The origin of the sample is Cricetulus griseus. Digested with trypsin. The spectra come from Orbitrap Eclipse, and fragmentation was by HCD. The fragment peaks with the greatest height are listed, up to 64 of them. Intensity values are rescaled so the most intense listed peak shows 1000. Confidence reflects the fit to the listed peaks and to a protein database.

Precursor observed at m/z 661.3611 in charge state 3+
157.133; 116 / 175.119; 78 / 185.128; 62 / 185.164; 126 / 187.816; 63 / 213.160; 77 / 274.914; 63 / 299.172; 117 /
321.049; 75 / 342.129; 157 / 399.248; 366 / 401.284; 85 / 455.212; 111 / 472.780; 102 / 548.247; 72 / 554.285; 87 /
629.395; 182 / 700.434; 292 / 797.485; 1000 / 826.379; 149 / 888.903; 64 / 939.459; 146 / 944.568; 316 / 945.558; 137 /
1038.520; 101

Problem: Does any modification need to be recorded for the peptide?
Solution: None.

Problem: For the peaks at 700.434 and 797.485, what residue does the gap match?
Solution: The spacing of 97.051 matches proline (P), whose residue mass is 97.053.

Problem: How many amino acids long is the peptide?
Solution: Residue count: 17.

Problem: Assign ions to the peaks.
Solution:
157.133  a2
175.119  y1
185.128  b2
185.164  int. IV-CO
213.160  int. IV
299.172  b3
342.129  int. PED
399.248  y7^2
401.284  y3
455.212  int. PEDI
472.780  y8^2
554.285  int. PEDIV
629.395  y5
700.434  y6
797.485  y7
826.379  b7
939.459  b8
944.568  y8
1038.520  b9

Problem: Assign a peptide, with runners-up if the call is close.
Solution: AINWPEDIVFPALDILR [near certain]

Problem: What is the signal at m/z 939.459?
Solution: m/z 939.459 represents b8, namely the first 8 residues (AINWPEDI), charge 1+.